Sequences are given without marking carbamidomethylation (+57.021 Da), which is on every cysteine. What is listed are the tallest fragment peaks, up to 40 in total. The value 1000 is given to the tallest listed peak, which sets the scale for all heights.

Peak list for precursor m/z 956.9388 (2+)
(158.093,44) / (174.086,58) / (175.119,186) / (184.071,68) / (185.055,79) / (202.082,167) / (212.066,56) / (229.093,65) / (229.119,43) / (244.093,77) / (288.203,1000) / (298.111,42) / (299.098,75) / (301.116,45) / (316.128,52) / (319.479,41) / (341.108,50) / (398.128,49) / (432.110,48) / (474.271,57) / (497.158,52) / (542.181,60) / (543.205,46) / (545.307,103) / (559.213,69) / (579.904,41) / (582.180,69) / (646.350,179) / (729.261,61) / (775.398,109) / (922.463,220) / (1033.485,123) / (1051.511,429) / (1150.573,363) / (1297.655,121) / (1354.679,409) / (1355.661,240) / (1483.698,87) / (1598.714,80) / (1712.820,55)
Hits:
1. NSNNEGFVEFETAADLR (99%)
PTMs: none
Molecular formula: C81H121N23O31
Theoretical neutral mass: 1911.8599 Da
Precursor error: +1.7 ppm
Explained intensity: 83%
Cleavages seen: 14 of 16
Protein match: Pre-mRNA-splicing factor srp2 (MMYC01_202753, A0A175WDF9)
Location: 137-153
Order not fixed by the main ion series: N1-S2, A14-D15
Peak labels: 175.119: y1; 288.203: y2; 474.271: y4; 545.307: y5; 646.350: y6; 775.398: y7; 922.463: y8; 1051.511: y9; 1150.573: y10; 1297.655: y11; 1354.679: y12; 1483.698: y13; 202.082: b2; 316.128: b3; 559.213: b5; 158.093: y1-NH3; 1033.485: y9-H2O; 184.071: b2-H2O; 185.055: b2-NH3; 298.111: b3-H2O; 299.098: b3-NH3; 542.181: b5-NH3; 174.086: a2; 229.093: internal NN; 229.119: internal VE; 244.093: internal NE; 301.116: internal NEG

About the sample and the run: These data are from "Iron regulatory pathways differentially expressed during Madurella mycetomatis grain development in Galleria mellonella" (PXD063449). Biological source: Madurella mycetomatis. Digestion was done with trypsin. Precursors were fragmented using HCD; instrument: Q Exactive.